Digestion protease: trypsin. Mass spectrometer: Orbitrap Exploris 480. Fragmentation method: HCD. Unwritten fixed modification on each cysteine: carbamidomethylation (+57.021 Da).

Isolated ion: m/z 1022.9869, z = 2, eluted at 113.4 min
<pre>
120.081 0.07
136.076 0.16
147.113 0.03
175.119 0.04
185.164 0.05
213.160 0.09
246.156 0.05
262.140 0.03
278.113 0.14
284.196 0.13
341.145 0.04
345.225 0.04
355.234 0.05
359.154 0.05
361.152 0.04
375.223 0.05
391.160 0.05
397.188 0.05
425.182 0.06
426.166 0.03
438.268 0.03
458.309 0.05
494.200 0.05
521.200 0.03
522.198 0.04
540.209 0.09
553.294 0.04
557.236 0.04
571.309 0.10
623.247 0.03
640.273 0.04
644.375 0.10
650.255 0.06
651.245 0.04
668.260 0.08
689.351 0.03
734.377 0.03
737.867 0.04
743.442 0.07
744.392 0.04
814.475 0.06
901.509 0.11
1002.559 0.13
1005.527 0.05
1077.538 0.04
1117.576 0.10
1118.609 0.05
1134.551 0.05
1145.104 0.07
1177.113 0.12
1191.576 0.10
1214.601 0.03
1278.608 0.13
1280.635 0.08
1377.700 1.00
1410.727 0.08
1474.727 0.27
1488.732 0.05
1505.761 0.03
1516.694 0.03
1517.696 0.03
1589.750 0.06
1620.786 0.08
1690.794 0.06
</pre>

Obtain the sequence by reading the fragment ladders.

Since the precursor at m/z 1022.9869 has charge 2+, its neutral mass is 2043.959 Da.

y ladder (C-terminus first), start = water + proton (19.018):
y1 175.119: +156.101 = R
y2 246.156: +71.037 = A
y3 345.225: +99.069 = V
y4 458.309: +113.084 = L/I
y? 644.375: +186.066 = perhaps W, or A + D, or E + G (order unknown)
y? 743.442: +99.067 = V
y? 814.475: +71.033 = A
y? 901.509: +87.034 = S
y? 1002.559: +101.050 = T
y? 1117.576: +115.017 = D
y? 1280.635: +163.059 = Y
y? 1377.700: +97.065 = P
y? 1505.761: +128.061 = Q
y? 1620.786: +115.025 = D
From the final y ion to the full peptide (MH+): 424.18 = an open gap

b fragments, read from the N-terminus, starting with one proton (1.007):
b? 278.113: +277.106 = perhaps N + Y (order unknown)
b? 425.182: +147.069 = F
b? 540.209: +115.027 = D
b? 668.260: +128.051 = Q

What the steps support is (277.106 Da)FDQPYDTSAV(186.066 Da)LVAR; they leave the rest open. Each L may be isoleucine.

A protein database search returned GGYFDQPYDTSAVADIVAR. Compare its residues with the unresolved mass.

GGY accounts for the 277.106 gap (calc. 277.106).
AD accounts for the 186.066 gap (calc. 186.064).
The peptide's calculated mass is 2043.954 Da.

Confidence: 0.99
What each peak is:
ion	m/z
F immonium	120.081
Y immonium	136.076
y1+	175.119
y2+	246.156
b3+	278.113
int DQP	341.145
y3+	345.225
int FDQ	391.160
a4+	397.188
b4+	425.182
int YFD	426.166
y4+	458.309
b5-H2O+	522.198
b5+	540.209
a6+	640.273
y6+	644.375
b6-H2O+	650.255
b6-NH3+	651.245
b6+	668.260
y13++	689.351
y7+	743.442
y8+	814.475
y9+	901.509
y10+	1002.559
y11+	1117.576
y12+	1280.635
y13+	1377.700
y14-NH3+	1488.732
y14+	1505.761
y15+	1620.786
Likely interfering peptide: VLAATDPVSGGPM(ox)VDMILDK, charge 2, m/z 1023.02; its peaks: y1+ 147.113, b2+ 213.160, y2+ 262.140, b3+ 284.196, b4+ 355.234, y3+ 375.223, b6+ 571.309, y6+ 734.377, y9+ 1077.538, y10+ 1134.551, y11+ 1191.576, y12+ 1278.608, y14+ 1474.727, y15+ 1589.750, y16+ 1690.794